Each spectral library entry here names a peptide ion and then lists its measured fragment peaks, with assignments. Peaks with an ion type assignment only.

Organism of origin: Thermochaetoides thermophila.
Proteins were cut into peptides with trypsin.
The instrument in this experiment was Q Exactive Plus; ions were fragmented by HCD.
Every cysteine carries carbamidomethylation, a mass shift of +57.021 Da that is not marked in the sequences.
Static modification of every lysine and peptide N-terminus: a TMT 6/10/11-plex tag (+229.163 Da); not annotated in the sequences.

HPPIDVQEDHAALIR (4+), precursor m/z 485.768
110.071 / 32 = imm H; 175.119 / 17 = y_1; 184.118 / 5 = b_1^2+; 230.170 / 39 = tag ion; 232.644 / 9 = b_2^2+; 326.170 / 12 = int(PID);
337.712 / 4 = b_4^2+; 339.233 / 24 = a_1; 340.713 / 9 = y_6^2+; 367.228 / 100 = b_1; 395.225 / 24 = b_5^2+; 401.286 / 7 = y_3;
423.223 / 11 = int(PPID); 444.760 / 5 = b_6^2+; 464.281 / 8 = b_2; 472.323 / 28 = y_4; 492.931 / 7 = y_13^3+; 517.772 / 8 = y_9-H2O^2+;
518.266 / 13 = y_9-NH3^2+; 522.292 / 4 = int(PPIDV); 525.281 / 14 = y_14^3+; 526.775 / 5 = y_9^2+; 543.360 / 43 = y_5; 576.308 / 33 = y_10^2+;
630.823 / 6 = b_9^2+; 633.824 / 18 = y_11^2+; 680.420 / 22 = y_6; 690.361 / 8 = y_12^2+; 738.894 / 13 = y_13^2+; 789.447 / 8 = b_5;
795.446 / 13 = y_7; 924.489 / 16 = y_8; 1052.547 / 11 = y_9; 1266.643 / 6 = y_11
Estimated probability: 99%

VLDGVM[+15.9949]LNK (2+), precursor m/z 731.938
230.170 / 13 = tag ion; 301.243 / 5 = a_1; 329.238 / 8 = b_1; 376.275 / 5 = y_1; 442.321 / 4 = b_2; 490.318 / 3 = y_2;
557.348 / 15 = b_3; 603.401 / 3 = y_3; 614.369 / 2 = b_4; 685.445 / 9 = a_5; 699.938 / 100 = p-CH4SO^2+; 713.439 / 4 = b_5;
722.934 / 2 = p-H2O^2+; 723.434 / 2 = p-H2O^2+ M+1; 750.437 / 1 = y_4; 796.475 / 2 = b_6-CH4SO; 842.529 / 10 = y_6-CH4SO; 860.472 / 1 = b_6;
906.526 / 3 = y_6; 909.560 / 1 = b_7-CH4SO; 957.555 / 4 = y_7-CH4SO; 1021.553 / 2 = y_7; 1023.606 / 1 = b_8-CH4SO; 1070.639 / 6 = y_8-CH4SO;
1134.641 / 2 = y_8
Estimated probability: 99%

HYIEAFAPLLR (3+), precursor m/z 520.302
102.055 / 7 = imm E; 120.080 / 43 = imm F; 136.075 / 46 = imm Y; 175.118 / 20 = y_1; 183.149 / 7 = int(PL-CO); 191.117 / 10 = int(AF-CO);
211.144 / 10 = int(PL); 219.112 / 6 = int(AF); 230.169 / 15 = tag ion; 243.133 / 6 = int(IE); 249.673 / 25 = y_4^2+; 265.649 / 16 = b_2^2+;
271.175 / 6 = y_2-NH3; 288.202 / 7 = y_2; 322.191 / 17 = b_3^2+; 339.234 / 6 = a_1; 367.228 / 68 = b_1; 386.712 / 58 = b_4^2+;
401.286 / 12 = y_3; 422.230 / 38 = b_5^2+; 481.312 / 17 = y_4-NH3; 498.338 / 100 = y_4; 502.297 / 9 = a_2; 530.291 / 98 = b_2;
569.375 / 56 = y_5; 643.375 / 22 = b_3; 716.443 / 53 = y_6; 772.417 / 35 = b_4; 787.481 / 51 = y_7; 843.455 / 41 = b_5;
898.517 / 10 = y_8-H2O; 916.523 / 51 = y_8; 990.519 / 7 = b_6
Estimated probability: 99%